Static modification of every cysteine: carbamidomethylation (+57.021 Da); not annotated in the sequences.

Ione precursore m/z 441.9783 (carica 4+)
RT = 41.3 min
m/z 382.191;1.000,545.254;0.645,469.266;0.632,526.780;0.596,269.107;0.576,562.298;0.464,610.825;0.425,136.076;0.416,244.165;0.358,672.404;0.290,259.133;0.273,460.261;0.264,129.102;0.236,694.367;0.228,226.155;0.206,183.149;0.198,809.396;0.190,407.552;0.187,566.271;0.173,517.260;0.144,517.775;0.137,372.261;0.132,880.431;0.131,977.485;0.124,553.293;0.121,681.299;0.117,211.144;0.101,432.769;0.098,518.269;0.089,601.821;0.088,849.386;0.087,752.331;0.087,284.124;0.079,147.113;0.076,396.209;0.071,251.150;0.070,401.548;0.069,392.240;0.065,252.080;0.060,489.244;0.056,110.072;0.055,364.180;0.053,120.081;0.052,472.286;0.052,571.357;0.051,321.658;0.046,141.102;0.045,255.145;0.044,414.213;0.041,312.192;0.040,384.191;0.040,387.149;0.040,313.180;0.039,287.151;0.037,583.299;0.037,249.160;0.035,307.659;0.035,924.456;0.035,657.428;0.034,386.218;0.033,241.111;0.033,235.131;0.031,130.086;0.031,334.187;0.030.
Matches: {"MHLYPADFRFDKPK": 0.99}
PTMs: none | Protein match: Zinc finger protein 511 (ZNF511, Q8NB15) | Location: 168-181 | Species: Homo sapiens | Precursor neutral mass: 1763.884 Da | Residues whose order the peaks leave open: M1-H2, F8-R9, F10-D11
Annotation:
| m/z | ion |
|---|---|
| 110.072 | imm(H) |
| 120.081 | imm(F) |
| 129.102 | y1-H2O |
| 130.086 | y1-NH3 |
| 136.076 | imm(Y) |
| 147.113 | y1 |
| 226.155 | y2-H2O |
| 241.111 | a2 |
| 244.165 | y2 |
| 251.150 | HL internal |
| 269.107 | b2 |
| 284.124 | PAD internal |
| 313.180 | y7^3 |
| 321.658 | b5^2 |
| 364.180 | b3-H2O |
| 372.261 | y3 |
| 382.191 | b3 |
| 407.552 | y10^3 |
| 414.213 | HLY internal |
| 460.261 | y7-H2O^2 |
| 469.266 | y7^2 |
| 517.260 | a4 |
| 517.775 | y8-H2O^2 |
| 518.269 | y8-NH3^2 |
| 526.780 | y8^2 |
| 545.254 | b4 |
| 553.293 | y9-H2O^2 |
| 562.298 | y9^2 |
| 566.271 | b9^2 |
| 601.821 | y10-H2O^2 |
| 610.825 | y10^2 |

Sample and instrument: The sample material stems from Homo sapiens. Proteins were subjected to digestion with trypsin. Precursors were fragmented using HCD.